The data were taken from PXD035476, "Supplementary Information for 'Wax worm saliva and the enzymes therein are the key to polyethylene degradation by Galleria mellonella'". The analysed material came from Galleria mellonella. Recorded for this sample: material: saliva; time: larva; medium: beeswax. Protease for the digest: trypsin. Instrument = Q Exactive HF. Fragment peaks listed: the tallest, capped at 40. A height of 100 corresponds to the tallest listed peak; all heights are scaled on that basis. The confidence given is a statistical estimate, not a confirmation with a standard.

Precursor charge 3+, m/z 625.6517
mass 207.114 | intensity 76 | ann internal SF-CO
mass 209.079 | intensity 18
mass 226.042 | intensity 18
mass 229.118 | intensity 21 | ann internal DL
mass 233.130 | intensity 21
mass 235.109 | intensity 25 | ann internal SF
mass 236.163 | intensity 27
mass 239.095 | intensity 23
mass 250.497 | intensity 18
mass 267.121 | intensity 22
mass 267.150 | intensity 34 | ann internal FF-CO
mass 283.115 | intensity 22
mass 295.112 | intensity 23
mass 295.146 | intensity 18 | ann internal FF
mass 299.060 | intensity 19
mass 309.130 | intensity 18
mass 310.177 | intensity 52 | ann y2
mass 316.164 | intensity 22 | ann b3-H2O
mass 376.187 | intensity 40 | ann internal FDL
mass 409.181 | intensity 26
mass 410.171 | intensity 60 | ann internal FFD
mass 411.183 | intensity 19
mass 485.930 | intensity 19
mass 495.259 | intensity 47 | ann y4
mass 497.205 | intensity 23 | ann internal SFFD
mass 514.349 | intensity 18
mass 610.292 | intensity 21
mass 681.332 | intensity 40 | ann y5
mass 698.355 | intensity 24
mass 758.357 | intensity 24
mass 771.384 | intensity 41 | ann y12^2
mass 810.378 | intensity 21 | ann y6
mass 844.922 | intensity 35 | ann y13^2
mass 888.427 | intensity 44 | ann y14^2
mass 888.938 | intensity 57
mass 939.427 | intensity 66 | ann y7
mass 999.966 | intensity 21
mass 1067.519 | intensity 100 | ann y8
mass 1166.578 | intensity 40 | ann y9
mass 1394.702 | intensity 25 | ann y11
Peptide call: VSFFDLVKEEWNAYK
Reliability: almost certain
Modified residues: none | Molecular formula: C90H127N19O25 | Calculated monoisotopic mass: 1873.9251 Da | Precursor error: +4.4 ppm | Cleavage: one end was not made by the enzyme